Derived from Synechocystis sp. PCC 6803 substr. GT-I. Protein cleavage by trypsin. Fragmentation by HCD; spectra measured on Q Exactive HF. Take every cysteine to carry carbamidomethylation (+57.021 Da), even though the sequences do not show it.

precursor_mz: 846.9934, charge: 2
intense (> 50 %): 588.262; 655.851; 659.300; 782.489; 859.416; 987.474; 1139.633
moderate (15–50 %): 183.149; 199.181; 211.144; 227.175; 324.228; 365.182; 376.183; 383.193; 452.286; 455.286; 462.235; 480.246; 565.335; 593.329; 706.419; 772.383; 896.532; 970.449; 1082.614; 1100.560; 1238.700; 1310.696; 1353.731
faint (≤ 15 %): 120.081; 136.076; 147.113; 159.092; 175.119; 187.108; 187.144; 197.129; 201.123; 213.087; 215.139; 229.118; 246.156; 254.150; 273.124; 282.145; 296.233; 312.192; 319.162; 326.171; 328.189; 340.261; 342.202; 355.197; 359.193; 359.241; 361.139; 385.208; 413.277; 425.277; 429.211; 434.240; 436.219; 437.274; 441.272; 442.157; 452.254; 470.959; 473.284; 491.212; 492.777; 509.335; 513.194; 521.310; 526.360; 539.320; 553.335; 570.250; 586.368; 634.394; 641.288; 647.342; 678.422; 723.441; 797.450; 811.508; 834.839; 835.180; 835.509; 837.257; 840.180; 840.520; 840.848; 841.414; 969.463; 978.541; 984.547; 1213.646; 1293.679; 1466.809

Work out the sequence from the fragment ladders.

The 2+ precursor ion, m/z 846.9934, has neutral mass 1691.972 Da.

In the y series, reading runs from the C-terminus and begins at water plus a proton (19.018):
y1 175.119: +156.101 = R
y2 246.156: +71.037 = A
y3 359.241: +113.085 = L/I
y4 473.284: +114.043 = N
y5 586.368: +113.084 = L/I
y7 782.489: +196.121 = a gap (could be P + V, in either order)
y8 896.532: +114.043 = N
y9 1082.614: +186.082 = W
y10 1139.633: +57.019 = G
y11 1238.700: +99.067 = V
y12 1353.731: +115.031 = D
y13 1466.809: +113.078 = L/I
Difference between MH+ and the last y ion: 226.17 = a mass that would fit L/I + L/I

The b series is read from the N-terminus and starts from a proton (1.007):
b2 227.175: +226.168 = a mass that would fit L/I + L/I
b3 340.261: +113.086 = L/I
b4 455.286: +115.025 = D
b(n) 797.450: +342.164 = a gap (could be R + W, in either order)

The steps fix (226.168 Da)LDVGWN(196.121 Da)LNLAR, where a mass stands for residues that they leave open. L = Leu or Ile.

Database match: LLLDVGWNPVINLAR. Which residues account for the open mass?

- LL: calculated 226.168, observed 226.168
- PV: calculated 196.121, observed 196.121
Calculated mass 1691.972 Da; observed 1691.972 Da.

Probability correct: 99%
Marked peaks: 159.092 imm(W), 175.119 y(1), 199.181 a(2), 227.175 b(2), 246.156 y(2), 328.189 int. LDV, 340.261 b(3), 342.202 int. LLD, 359.241 y(3), 385.208 int. LDVG, 437.274 b(4)-H2O, 441.272 int. LLDV, 455.286 b(4), 473.284 y(4), 586.368 y(5), 782.489 y(7), 797.450 b(7), 896.532 y(8), 1082.614 y(9), 1139.633 y(10), 1238.700 y(11), 1353.731 y(12), 1466.809 y(13)